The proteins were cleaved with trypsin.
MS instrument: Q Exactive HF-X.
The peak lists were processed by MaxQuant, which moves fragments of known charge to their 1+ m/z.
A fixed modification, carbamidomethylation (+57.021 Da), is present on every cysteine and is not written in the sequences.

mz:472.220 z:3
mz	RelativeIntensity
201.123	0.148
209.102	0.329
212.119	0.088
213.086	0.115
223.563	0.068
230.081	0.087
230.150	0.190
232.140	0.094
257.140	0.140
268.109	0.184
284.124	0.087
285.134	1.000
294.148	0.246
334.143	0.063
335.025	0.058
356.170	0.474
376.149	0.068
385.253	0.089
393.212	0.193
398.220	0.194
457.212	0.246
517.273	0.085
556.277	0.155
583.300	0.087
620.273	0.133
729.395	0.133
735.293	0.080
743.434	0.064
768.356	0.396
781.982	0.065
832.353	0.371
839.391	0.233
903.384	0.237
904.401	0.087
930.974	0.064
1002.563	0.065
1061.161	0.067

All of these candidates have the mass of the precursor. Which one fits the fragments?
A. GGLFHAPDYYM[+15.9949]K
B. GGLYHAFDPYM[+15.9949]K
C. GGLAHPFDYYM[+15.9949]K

A
The b and y ions that match come to 7 for A, 2 for B and 4 for C.

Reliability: 99%
What each peak is: 230.150 is y2-CH4SO, 284.124 is internal APD, 294.148 is y2, 356.170 is internal FHA, 376.149 is internal PDY, 393.212 is y3-CH4SO, 398.220 is internal LFH, 457.212 is y3, 556.277 is y4-CH4SO, 583.300 is b6, 620.273 is y4, 735.293 is y5, 768.356 is y6-CH4SO, 832.353 is y6, 839.391 is y7-CH4SO, 903.384 is y7